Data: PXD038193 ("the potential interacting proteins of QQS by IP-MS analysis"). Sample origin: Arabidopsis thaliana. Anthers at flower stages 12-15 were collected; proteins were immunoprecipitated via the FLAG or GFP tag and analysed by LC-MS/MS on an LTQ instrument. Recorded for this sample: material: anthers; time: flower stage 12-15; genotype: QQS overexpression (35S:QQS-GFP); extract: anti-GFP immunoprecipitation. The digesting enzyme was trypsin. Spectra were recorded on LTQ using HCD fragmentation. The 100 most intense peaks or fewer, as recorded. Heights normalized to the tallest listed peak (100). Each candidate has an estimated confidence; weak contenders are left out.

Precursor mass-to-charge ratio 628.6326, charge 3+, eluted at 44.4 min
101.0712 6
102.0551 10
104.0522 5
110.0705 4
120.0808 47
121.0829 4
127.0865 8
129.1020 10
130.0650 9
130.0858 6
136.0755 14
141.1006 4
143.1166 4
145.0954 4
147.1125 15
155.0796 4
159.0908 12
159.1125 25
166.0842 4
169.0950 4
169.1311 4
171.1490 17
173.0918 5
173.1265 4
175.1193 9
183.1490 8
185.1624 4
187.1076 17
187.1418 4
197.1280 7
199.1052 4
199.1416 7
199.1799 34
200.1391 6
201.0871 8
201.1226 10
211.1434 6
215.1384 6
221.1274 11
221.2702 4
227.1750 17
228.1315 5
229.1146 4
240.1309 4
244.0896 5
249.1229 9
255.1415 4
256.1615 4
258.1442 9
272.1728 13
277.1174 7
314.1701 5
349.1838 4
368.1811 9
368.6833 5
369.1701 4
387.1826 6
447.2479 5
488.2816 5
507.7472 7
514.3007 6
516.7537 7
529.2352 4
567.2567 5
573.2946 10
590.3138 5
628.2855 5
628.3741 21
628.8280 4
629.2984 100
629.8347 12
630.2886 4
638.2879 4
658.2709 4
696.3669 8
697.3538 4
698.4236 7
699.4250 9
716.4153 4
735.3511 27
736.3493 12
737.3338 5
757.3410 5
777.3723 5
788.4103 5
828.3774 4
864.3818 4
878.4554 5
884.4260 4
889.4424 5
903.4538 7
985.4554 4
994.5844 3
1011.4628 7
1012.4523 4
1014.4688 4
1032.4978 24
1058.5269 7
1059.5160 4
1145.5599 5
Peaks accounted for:
imm F 120.0808
y(7) 735.3511
a(2) 159.1125
b(2) 187.1076
y(1) 147.1125
y(7) isotope 736.3493
imm E 102.0551
y(1)-H2O 129.1020
y(2)-NH3 201.1226
y(7)^2+ 368.1811
b(3) 258.1442
y(9) 1011.4628
y(2)-H2O 200.1391
y(1)-NH3 130.0858
b(4) 387.1826
y(7)^2+ isotope 368.6833
internal AEI 314.1701
y(5) 567.2567
imm M 104.0522
y(3) 349.1838
b(3)-H2O 240.1309
y(6) 638.2879
imm F isotope 121.0829
b(7)-H2O 697.3538
y(8) 864.3818
b(2)-H2O 169.0950
b(4)-H2O 369.1701
Interpretation: SVAEITNSAFEPASMMAK
ID confidence: confident, 99%
Close rivals: n/a
Mods: none
Elemental formula: C80H130N20O28S2
Calculated mass: 1882.8805 Da
Precursor error: -2.4 ppm
Matched intensity: 31%
Precursor neutral mass: 1882.876 Da
Specificity: one end was not made by the enzyme